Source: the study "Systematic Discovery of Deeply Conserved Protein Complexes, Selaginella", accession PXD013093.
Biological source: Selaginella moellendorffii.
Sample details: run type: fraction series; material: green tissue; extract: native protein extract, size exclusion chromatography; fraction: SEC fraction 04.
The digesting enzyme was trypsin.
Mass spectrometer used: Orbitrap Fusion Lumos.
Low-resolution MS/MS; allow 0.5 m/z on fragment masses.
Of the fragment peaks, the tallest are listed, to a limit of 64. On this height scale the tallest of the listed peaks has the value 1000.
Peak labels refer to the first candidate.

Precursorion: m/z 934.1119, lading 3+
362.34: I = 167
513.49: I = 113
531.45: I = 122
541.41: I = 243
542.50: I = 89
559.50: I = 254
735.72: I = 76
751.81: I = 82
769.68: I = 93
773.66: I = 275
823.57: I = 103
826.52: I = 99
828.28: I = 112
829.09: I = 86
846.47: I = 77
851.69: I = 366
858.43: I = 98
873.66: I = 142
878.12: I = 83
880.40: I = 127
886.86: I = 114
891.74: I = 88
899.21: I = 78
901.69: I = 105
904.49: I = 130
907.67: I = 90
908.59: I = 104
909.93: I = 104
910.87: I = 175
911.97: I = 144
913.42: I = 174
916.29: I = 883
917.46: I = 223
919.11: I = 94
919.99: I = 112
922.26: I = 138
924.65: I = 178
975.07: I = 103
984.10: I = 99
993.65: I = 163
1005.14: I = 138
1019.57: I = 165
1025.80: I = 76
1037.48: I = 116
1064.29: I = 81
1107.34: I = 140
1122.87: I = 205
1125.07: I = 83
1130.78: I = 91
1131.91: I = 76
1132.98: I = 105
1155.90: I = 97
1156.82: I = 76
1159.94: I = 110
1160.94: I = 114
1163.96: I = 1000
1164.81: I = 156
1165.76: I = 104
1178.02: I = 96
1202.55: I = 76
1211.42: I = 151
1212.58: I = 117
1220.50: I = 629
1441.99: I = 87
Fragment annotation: 362.34 -> y3 +SQK | 773.66 -> y7 | 1037.48 -> b9 | 1107.34 -> b20 2+ | 1163.96 -> b21 2+ +L | 1220.50 -> b22 2+ +L | 735.72 -> y14-H2O 2+
Call: ETPTESTYQQFEEAGTDLGQLLSQK
Conf.: 0.90
Precursor mass error: +1.9 ppm | Explained intensity: 24% | Backbone bonds with an ion: 5 of 24 | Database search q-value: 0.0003